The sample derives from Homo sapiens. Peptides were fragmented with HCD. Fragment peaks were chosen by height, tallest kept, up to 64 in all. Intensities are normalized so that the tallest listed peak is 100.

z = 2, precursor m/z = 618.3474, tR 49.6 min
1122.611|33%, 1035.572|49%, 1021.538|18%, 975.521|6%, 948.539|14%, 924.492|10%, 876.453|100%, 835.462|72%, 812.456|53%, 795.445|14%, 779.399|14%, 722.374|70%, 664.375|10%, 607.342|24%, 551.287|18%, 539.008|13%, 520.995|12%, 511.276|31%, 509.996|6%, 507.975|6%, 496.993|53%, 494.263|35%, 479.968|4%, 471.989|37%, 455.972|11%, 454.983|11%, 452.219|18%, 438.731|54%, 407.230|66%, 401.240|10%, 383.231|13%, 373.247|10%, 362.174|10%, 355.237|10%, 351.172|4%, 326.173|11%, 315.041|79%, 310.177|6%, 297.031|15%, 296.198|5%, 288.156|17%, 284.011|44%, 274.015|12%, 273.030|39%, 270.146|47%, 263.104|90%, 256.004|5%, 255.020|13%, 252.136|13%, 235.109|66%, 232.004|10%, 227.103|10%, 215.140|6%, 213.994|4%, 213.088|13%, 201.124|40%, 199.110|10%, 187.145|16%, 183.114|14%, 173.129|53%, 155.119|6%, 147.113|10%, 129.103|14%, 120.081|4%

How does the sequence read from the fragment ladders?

The neutral mass calculated from the precursor m/z 618.3474 and charge 2+ is 1234.680 Da.

Series: y; read from: C-terminus; start: water plus a proton (19.018):
y1 147.113: +128.095 = K
y2 310.177: +163.064 = Y
y3 407.230: +97.053 = P
y4 494.263: +87.033 = S
y5 607.342: +113.079 = L/I
y6 722.374: +115.032 = D
y7 835.462: +113.088 = L/I
y8 948.539: +113.077 = L/I
y9 1035.572: +87.033 = S
y10 1122.611: +87.039 = S
Step from the last y ion to MH+: 113.08 = L/I

b series, read from the N-terminus, starting from a proton (1.007):
b2 201.124: +200.117 = a gap that could be L/I + S, or T + V
b3 288.156: +87.032 = S
b4 401.240: +113.084 = L/I

Answer: the peptide is LSSLIDISPYK, with calculated mass 1234.681 Da. Telling L from I takes more than these masses.

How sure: 99%
Peak identities: y1-H2O 129.103 | y1 147.113 | a2 173.129 | b2-H2O 183.114 | b2 201.124 | b3-H2O 270.146 | b3 288.156 | y2 310.177 | a4 373.247 | b4-H2O 383.231 | b4 401.240 | y3 407.230 | y4 494.263 | y5 607.342 | y6 722.374 | y7 835.462 | y8 948.539 | y9 1035.572 | y10 1122.611
Further peaks fit a co-eluting peptide: DFVPDIVTM[Oxidation]GK/2 at m/z 619.31, with b2 263.104 | y3 351.172 | b3 362.174 | y4 452.219 | y5 551.287 | y6 664.375 | y7 779.399 | y8 876.453 | y9 975.521